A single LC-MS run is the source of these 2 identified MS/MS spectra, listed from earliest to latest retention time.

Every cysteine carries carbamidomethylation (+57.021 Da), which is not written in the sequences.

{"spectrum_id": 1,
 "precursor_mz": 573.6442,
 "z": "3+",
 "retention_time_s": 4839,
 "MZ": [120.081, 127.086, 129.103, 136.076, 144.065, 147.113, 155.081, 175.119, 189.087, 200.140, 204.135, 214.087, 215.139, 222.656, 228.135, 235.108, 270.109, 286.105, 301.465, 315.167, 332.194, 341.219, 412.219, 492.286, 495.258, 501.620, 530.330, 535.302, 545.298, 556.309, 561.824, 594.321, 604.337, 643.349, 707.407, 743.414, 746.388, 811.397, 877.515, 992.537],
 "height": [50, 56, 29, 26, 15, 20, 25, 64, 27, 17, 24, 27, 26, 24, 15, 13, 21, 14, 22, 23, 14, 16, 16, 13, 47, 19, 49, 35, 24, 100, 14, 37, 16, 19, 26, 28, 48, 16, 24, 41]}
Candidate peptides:
1. KVPRHFMISGAYQGK, strong, 85%
Error: +1.2 ppm; Order not fixed by the main ion series: K1-V2, P3-M7, I8-A11
Ions assigned: y1 (147.113); y2 (204.135); y3 (332.194); y4 (495.258); y8^2 (412.219); y13^2 (746.388); y1-H2O (129.103); y3-NH3 (315.167); immonium F (120.081); immonium Y (136.076)

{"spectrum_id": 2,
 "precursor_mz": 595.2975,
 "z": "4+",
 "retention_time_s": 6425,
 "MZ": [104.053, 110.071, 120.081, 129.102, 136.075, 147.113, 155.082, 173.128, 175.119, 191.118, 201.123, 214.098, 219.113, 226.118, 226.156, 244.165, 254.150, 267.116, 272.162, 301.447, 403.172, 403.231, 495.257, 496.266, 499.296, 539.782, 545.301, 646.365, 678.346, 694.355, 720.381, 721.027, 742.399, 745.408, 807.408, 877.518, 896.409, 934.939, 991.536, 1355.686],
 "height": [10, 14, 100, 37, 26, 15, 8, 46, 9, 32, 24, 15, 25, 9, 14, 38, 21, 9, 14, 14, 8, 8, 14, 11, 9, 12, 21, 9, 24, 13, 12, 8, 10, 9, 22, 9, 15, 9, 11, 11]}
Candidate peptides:
1. FATVEMTDKPVDEALREAMPK, strong, 90%
Error: -2.0 ppm; Order not fixed by the main ion series: F1-A2, T3-D8, P10-M19
Ions assigned: y1 (147.113); y2 (244.165); y12 (1355.686); y12^2 (678.346); y13^2 (742.399); b2 (219.113); y1-H2O (129.102); y2-H2O (226.156); a2 (191.118); ATV-H2O internal (254.150); ATV internal (272.162); immonium M (104.053); immonium F (120.081)

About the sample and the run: Organism(s): Sus scrofa domesticus. Protein cleavage by trypsin. Acquisition details: instrument Q Exactive HF, fragmentation HCD.